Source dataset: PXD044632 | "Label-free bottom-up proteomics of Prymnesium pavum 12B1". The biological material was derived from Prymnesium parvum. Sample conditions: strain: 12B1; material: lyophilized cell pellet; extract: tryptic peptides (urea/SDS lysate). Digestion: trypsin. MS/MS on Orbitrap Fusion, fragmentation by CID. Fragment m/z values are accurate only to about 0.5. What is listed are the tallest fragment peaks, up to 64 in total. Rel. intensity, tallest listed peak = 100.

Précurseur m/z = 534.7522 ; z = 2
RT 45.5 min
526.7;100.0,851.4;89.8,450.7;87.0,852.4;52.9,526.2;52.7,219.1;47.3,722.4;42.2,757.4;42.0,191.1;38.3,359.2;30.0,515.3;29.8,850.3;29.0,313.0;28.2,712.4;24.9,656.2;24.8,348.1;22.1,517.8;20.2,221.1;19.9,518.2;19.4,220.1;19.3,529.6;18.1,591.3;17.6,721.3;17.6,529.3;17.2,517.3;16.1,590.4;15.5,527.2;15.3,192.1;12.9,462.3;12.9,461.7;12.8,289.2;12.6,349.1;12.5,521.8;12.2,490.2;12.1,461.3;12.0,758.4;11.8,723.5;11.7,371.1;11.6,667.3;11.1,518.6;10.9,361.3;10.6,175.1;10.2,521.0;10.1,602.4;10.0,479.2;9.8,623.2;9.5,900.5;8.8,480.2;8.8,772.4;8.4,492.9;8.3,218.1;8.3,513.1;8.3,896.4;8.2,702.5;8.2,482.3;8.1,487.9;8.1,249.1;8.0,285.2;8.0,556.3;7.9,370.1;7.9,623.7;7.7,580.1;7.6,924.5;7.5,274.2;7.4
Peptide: AFEMETAAAK (high, 99%)
Intensity explained: 36%
Bonds covered: 5 of 9
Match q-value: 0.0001
Observed mass: 1067.490 Da
Order not shown by the fragments: A1-F2, E5-A7, A9-K10
Annotated peaks:
526.7;100.0 = prec-NH3++,851.4;89.8 = b8,450.7;87.0 = ?,852.4;52.9 = b8 iso1,526.2;52.7 = ?,219.1;47.3 = b2,722.4;42.2 = ?,757.4;42.0 = ?,191.1;38.3 = a2,359.2;30.0 = ?,515.3;29.8 = ?,850.3;29.0 = y8,313.0;28.2 = ?,712.4;24.9 = ?,656.2;24.8 = ?,348.1;22.1 = b3,517.8;20.2 = ?,221.1;19.9 = ?,518.2;19.4 = ?,220.1;19.3 = ?,529.6;18.1 = ?,591.3;17.6 = ?,721.3;17.6 = y7,529.3;17.2 = ?,517.3;16.1 = ?,590.4;15.5 = y6,527.2;15.3 = ?,192.1;12.9 = ?,462.3;12.9 = ?,461.7;12.8 = ?,289.2;12.6 = y3,349.1;12.5 = ?,521.8;12.2 = ?,490.2;12.1 = ?,461.3;12.0 = y5 or b4-H2O,758.4;11.8 = ?,723.5;11.7 = ?,371.1;11.6 = ?,667.3;11.1 = ?,518.6;10.9 = ?,361.3;10.6 = y7++,175.1;10.2 = ?,521.0;10.1 = ?,602.4;10.0 = ?,479.2;9.8 = b4,623.2;9.5 = ?,900.5;8.8 = ?,480.2;8.8 = ?,772.4;8.4 = ?,492.9;8.3 = ?,218.1;8.3 = y2,513.1;8.3 = ?,896.4;8.2 = ?,702.5;8.2 = ?,482.3;8.1 = ?,487.9;8.1 = ?,249.1;8.0 = ?,285.2;8.0 = ?,556.3;7.9 = ?,370.1;7.9 = ?,623.7;7.7 = ?,580.1;7.6 = a5,924.5;7.5 = ?,274.2;7.4 = ?